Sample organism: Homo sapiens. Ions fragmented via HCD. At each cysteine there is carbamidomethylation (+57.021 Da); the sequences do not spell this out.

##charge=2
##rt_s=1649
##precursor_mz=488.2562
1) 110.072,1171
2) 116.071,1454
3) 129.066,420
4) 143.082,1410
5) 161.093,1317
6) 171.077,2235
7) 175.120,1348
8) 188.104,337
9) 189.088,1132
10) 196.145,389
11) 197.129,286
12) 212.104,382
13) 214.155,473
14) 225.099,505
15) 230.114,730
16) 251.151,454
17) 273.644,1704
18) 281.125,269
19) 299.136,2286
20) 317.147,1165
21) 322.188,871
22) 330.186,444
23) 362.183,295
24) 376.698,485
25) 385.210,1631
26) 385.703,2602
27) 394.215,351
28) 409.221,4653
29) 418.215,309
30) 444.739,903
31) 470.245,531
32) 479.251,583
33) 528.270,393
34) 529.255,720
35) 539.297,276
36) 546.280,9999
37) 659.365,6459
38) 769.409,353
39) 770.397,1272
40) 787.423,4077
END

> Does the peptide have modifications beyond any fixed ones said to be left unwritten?
No, there is none to report.

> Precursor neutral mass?
Result 974.498 Da; calc: (m/z − 1.00728) × 2.

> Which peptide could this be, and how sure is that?
STQIHSFR, probability 0.99

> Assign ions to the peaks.
immonium H (110.072), a(2) (161.093), b(2)-H2O (171.077), y(1) (175.120), b(2) (189.088), int(TQ-H2O) (212.104), int(HS) (225.099), int(TQ) (230.114), int(IH) (251.151), y(4)^2+ (273.644), b(3)-H2O (299.136), b(3) (317.147), y(2) (322.188), y(5)^2+ (330.186), y(6)-H2O^2+ (385.210), y(6)-NH3^2+ (385.703), y(6)^2+ (394.215), y(3) (409.221), y(7)^2+ (444.739), precursor-H2O^2+ (479.251), y(4)-H2O (528.270), y(4)-NH3 (529.255), y(4) (546.280), y(5) (659.365), y(6)-H2O (769.409), y(6)-NH3 (770.397), y(6) (787.423)

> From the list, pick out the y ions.
y1, y2, y3, y4, y5, y6 and y7.

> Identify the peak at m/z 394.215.
What appears at m/z 394.215 is y(6)^2+, namely the last 6 residues (QIHSFR), charge 2+.

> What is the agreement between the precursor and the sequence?
Since the calculated m/z is 488.2540, the error works out to +4.6 ppm.

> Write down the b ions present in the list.
b2 and b3.